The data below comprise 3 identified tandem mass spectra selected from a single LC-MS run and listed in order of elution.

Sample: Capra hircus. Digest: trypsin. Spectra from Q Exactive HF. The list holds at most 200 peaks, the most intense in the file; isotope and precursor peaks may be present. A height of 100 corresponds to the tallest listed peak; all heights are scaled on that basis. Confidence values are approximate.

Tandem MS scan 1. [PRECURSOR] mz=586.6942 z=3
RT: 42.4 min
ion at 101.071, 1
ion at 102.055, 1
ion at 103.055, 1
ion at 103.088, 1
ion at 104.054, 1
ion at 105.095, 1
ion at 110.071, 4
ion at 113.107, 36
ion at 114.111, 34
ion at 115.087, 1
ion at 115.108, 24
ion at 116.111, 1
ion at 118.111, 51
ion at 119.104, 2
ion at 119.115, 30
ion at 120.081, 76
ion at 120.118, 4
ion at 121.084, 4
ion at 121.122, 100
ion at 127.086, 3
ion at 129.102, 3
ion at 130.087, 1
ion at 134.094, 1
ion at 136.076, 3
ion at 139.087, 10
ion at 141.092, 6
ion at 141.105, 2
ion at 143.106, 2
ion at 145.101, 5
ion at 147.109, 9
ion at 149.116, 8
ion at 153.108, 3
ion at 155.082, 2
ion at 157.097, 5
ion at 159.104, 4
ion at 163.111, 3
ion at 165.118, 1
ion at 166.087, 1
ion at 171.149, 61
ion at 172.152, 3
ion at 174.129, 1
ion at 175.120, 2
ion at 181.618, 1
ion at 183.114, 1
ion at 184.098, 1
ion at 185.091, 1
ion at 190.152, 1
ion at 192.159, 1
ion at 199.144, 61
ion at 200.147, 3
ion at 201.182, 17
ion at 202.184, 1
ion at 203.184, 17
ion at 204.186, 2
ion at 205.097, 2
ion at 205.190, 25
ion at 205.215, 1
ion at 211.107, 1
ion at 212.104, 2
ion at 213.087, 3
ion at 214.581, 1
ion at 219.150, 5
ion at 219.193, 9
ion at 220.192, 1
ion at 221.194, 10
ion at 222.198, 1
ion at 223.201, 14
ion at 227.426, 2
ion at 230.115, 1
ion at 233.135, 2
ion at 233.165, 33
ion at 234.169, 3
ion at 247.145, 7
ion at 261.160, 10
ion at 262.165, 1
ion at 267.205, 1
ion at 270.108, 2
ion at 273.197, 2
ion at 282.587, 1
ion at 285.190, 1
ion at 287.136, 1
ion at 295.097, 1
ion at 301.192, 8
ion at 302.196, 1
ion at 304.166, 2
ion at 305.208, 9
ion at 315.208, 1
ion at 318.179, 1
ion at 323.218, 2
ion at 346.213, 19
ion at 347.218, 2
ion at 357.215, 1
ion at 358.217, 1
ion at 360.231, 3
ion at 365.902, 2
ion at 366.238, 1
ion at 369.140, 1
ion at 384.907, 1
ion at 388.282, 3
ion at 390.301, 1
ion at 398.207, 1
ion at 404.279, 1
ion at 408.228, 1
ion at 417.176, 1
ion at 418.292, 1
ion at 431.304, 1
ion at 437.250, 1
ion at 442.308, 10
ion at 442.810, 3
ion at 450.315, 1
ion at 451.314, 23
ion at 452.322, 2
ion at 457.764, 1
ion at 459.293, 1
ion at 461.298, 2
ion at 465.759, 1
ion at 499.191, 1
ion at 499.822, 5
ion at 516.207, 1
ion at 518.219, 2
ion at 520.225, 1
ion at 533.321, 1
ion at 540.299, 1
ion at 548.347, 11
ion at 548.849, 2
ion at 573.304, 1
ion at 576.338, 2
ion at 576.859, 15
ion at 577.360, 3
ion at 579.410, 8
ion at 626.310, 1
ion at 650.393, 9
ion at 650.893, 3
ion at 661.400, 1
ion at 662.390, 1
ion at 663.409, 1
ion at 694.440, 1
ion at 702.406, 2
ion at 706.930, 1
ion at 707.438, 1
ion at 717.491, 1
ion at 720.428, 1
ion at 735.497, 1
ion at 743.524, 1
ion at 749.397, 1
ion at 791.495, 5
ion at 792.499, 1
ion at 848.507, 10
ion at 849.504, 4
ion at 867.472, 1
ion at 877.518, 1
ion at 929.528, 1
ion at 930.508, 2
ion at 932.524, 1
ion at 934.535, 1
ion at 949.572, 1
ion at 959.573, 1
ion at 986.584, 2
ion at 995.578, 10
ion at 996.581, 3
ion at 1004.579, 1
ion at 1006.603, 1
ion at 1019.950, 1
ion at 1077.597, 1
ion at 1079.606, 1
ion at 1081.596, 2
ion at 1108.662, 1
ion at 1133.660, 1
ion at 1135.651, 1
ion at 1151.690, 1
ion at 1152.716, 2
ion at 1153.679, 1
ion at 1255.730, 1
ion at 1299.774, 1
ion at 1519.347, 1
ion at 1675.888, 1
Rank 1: VVFIFGPDK[+304.2054]K[+304.2054], probability 99%
Identified fragments: tag reporter (113.107); tag reporter (114.111); tag reporter (115.108); tag reporter (116.111); tag reporter (118.111); tag reporter (119.104); tag reporter (119.115); tag reporter (120.118); tag reporter (121.122); a2 (171.149); a2 isotope (172.152); b2 (199.144); b2 isotope (200.147); internal GPD (270.108); tag ion (305.208); internal IFG (318.179); b3 (346.213); b3 isotope (347.218); internal FIF (408.228); internal FGPD (417.176); y2^2+ (442.308); y2^2+ isotope (442.810); y1 (451.314); y1 isotope (452.322); b4 (459.293); y3^2+ (499.822); y4^2+ (548.347); y4^2+ isotope (548.849); y5^2+ (576.859); y5^2+ isotope (577.360); y6^2+ (650.393); y6^2+ isotope (650.893); internal GPDK[+304.2054] (702.406); y7^2+ (706.930); y7^2+ isotope (707.438); y5 (1152.716); y6 (1299.774)

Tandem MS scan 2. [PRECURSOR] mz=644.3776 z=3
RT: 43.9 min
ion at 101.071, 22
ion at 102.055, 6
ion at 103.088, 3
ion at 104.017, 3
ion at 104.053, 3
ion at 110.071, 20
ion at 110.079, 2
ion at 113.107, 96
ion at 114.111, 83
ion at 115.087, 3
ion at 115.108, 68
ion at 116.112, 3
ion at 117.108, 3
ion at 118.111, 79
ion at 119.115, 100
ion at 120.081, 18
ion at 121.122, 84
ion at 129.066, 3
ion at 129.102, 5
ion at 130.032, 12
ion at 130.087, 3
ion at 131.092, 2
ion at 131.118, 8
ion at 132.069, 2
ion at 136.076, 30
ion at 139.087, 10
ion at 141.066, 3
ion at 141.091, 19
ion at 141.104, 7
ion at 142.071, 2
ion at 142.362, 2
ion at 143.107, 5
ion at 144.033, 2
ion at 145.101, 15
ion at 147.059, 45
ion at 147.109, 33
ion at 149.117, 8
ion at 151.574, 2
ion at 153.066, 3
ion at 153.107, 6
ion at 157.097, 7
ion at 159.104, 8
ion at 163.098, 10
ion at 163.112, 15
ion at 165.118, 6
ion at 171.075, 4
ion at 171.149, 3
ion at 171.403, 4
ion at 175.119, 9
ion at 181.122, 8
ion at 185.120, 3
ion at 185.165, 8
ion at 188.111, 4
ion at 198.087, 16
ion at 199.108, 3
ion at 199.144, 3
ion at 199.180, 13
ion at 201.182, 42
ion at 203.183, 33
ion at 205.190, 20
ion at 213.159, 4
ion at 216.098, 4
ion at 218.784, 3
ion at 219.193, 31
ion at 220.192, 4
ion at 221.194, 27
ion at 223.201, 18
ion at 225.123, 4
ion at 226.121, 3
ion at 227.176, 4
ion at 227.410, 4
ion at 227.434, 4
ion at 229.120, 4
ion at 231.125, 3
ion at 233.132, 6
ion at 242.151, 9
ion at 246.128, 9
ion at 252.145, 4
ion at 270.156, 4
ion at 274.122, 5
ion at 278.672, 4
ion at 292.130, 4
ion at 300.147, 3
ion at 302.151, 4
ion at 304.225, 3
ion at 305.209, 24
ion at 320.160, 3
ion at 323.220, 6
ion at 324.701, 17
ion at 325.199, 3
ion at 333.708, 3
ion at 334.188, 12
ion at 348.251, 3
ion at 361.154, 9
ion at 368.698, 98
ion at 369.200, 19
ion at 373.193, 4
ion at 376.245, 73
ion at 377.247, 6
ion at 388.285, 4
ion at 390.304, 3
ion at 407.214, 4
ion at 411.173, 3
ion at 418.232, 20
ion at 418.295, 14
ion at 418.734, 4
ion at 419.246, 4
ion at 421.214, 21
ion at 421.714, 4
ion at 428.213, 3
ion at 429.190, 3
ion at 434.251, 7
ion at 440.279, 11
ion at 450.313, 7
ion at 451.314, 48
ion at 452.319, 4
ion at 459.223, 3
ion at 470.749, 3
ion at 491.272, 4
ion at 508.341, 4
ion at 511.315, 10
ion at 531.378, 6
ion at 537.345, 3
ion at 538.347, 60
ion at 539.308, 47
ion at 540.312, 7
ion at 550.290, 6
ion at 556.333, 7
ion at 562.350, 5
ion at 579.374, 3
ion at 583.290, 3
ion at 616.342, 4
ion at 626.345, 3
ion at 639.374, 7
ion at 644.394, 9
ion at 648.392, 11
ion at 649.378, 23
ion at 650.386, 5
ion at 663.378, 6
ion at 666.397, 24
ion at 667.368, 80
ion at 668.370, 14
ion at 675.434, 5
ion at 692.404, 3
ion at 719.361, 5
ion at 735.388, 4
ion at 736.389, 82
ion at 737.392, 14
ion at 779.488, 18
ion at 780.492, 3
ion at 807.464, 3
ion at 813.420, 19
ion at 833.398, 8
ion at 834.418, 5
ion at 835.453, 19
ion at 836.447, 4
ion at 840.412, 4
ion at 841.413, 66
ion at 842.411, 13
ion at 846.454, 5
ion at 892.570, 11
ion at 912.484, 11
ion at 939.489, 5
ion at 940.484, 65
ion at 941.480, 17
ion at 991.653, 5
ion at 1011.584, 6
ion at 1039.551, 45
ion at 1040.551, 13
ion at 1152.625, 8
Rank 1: [+304.2054]-AYQC[+71.0371]VVLLQSK[+304.2054], probability 90%
Identified fragments: immonium Q (101.071); tag reporter (113.107); tag reporter (114.111); tag reporter (115.108); tag reporter (116.112); tag reporter (117.108); tag reporter (118.111); tag reporter (119.115); tag reporter (121.122); immonium Y (136.076); tag ion (305.209); y3-H2O^2+ (324.701); y3^2+ (333.708); a1 (348.251); b1 (376.245); b1 isotope (377.247); y1 (451.314); y1 isotope (452.319); a2 (511.315); y7-NH3^2+ (537.345); y2 (538.347); b2 (539.308); b2 isotope (540.312); a3 (639.374); y3-H2O (648.392); y3-NH3 (649.378); y3-NH3 isotope (650.386); y3 (666.397); b3 (667.368); b3 isotope (668.370); y4 (779.488); y4 isotope (780.492); a4 (813.420); b4 (841.413); b4 isotope (842.411); y5 (892.570); a5 (912.484); b5 (940.484); b5 isotope (941.480); y6 (991.653); b6 (1039.551); b6 isotope (1040.551); b7 (1152.625)

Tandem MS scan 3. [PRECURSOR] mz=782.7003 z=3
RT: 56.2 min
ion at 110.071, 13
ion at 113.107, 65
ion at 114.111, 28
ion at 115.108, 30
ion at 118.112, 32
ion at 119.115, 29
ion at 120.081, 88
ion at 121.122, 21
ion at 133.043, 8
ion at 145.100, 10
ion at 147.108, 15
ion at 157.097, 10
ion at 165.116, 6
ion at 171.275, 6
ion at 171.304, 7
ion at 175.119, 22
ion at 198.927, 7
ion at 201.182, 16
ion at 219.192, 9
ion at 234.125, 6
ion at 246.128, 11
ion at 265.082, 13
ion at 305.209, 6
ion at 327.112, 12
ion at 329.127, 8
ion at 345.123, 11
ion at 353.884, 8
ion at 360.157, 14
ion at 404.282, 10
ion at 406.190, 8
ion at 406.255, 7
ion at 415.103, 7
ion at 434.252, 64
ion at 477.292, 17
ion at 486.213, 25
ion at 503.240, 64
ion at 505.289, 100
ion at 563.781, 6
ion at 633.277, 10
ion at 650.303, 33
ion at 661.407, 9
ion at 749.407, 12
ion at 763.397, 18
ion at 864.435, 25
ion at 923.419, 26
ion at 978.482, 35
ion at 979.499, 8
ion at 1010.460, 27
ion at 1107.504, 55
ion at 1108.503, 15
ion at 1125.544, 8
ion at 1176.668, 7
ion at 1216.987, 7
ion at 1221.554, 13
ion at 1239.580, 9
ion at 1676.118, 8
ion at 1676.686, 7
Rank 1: [+304.2054]-EAPFN[+0.9840]NFNPSC[+57.0215]LFPAC[+57.0215]R, probability 98%
Identified fragments: tag reporter (113.107); tag reporter (114.111); tag reporter (115.108); tag reporter (118.112); tag reporter (119.115); tag reporter (121.122); immonium C(cam) (133.043); y1 (175.119); internal PSC[+57.0215]-H2O (327.112); internal PAC[+57.0215] (329.127); internal PSC[+57.0215] (345.123); internal PFN[+0.9840] (360.157); y3 (406.190); a1 (406.255); b1 (434.252); a2 (477.292); y4-NH3 (486.213); y4 (503.240); b2 (505.289); y5-NH3 (633.277); y5 (650.303); b4 (749.407); y6 (763.397); b5 (864.435); y7 (923.419); b6 (978.482); y8 (1010.460); y9 (1107.504); y9 isotope (1108.503); b7 (1125.544); y10 (1221.554); b8 (1239.580)